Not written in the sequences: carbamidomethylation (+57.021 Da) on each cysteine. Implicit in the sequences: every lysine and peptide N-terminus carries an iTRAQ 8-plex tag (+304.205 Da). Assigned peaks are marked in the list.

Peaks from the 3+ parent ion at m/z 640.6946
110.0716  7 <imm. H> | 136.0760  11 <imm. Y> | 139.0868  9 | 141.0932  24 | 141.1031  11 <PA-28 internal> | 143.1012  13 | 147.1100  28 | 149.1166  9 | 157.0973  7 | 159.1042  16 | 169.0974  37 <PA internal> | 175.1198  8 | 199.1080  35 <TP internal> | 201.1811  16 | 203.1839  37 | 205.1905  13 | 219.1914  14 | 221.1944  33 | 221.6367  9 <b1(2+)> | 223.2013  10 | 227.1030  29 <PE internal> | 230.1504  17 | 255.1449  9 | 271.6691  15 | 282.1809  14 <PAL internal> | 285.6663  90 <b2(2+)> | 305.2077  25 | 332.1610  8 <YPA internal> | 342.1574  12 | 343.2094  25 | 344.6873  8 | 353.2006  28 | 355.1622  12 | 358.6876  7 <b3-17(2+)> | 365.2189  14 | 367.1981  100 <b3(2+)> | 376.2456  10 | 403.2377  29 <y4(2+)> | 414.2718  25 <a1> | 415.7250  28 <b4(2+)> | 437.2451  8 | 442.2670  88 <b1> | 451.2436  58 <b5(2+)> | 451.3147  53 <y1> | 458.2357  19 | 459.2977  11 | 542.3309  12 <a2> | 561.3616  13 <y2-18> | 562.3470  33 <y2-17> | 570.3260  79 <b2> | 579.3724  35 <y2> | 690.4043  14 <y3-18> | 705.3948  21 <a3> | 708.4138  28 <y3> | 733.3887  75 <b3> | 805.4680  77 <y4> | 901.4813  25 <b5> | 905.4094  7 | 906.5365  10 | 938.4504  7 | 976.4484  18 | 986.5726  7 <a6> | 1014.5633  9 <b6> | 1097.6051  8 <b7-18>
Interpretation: HQYPALTPEQK 0.99
Mods: only the fixed ones
Molecular formula: C73[13C]14H138N22[15N]2O24
Mass error: -5.5 ppm
Matched intensity: 69%
Backbone bonds with an ion: 10 of 10
Peptide ends: one end was not made by the enzyme
Residues the ladder does not order: none

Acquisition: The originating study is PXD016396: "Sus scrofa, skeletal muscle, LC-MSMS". Sample species: Sus scrofa domesticus. Conditions of this sample: run type: fraction series; strain: Duroc x Landrace x Large White crossbred; material: longissimus dorsi skeletal muscle; multiplexed diets: control (1.31% lysine), lysine deficiency (0.83% lysine), lysine rescue, pooled reference; fraction: 12. The proteins were cleaved with trypsin. Instrument used: Orbitrap Fusion. Fragmentation used: HCD.